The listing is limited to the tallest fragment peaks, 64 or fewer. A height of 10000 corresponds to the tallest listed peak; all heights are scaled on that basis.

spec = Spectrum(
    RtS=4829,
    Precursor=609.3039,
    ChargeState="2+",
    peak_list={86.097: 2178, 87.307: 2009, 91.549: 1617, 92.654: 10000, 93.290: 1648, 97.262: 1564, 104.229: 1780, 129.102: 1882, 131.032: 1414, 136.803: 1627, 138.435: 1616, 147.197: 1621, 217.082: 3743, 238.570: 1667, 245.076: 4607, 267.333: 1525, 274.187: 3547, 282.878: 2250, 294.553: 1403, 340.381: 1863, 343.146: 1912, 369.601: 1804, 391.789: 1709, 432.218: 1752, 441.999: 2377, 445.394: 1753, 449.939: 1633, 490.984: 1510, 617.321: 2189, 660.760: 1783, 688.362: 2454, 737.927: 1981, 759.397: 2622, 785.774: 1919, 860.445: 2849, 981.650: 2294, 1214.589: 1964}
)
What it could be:
1. DELTAAVEDVR (confident, 99%)
Mods: none; Elemental formula: C50H84N14O21; Calculated mass: 1216.5935 Da; Error: -0.2 ppm; Explained intensity: 29%; Cleavages seen: 6 of 10; Species: Sparus aurata; Residues whose order the peaks leave open: D1-E2, V7-D9, V10-R11
Peak labels: 86.097 = immonium L/I; 217.082 = a(2); 245.076 = b(2); 274.187 = y(2); 617.321 = y(5); 688.362 = y(6); 759.397 = y(7); 860.445 = y(8)

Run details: The sample comes from Sparus aurata. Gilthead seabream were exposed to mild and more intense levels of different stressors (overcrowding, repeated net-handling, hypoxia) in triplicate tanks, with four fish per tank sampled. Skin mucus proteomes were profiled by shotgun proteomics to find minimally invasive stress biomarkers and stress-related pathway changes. Sample conditions: material: skin mucus; treatment: hypoxia. Proteins were subjected to digestion with trypsin. Spectrometer: Q Exactive.